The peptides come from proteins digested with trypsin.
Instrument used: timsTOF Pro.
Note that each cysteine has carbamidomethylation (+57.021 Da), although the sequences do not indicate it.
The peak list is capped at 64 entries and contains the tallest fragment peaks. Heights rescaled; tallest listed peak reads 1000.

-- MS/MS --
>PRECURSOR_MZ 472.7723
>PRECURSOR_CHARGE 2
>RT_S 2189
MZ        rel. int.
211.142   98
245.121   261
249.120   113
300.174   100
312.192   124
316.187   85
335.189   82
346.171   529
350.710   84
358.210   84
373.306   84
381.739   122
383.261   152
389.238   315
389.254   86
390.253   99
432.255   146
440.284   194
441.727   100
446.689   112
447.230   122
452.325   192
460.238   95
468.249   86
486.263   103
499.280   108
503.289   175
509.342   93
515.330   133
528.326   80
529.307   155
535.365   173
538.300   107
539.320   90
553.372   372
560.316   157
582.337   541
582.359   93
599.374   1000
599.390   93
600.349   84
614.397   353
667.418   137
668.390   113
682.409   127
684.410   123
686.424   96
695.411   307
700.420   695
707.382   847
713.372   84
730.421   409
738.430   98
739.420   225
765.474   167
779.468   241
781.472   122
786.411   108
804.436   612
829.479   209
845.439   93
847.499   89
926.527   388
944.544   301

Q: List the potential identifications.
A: PFTPIKLE (confident, 98%)

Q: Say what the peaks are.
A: 389.238 y3, 599.374 y5, 700.420 y6, 350.710 y6++, 847.499 y7, 346.171 b3, 684.410 b6, 582.359 y5-NH3, 682.409 y6-H2O, 829.479 y7-H2O, 538.300 b5-H2O, 779.468 b7-H2O, 944.544 p, 312.192 internal TPI, 440.284 internal TPIK, 452.325 internal PIKL

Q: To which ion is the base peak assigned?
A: Identity of m/z 599.374: y5 - the last 5 residues (PIKLE), charge 1+.

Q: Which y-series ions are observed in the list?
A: y3, y5, y6 and y7.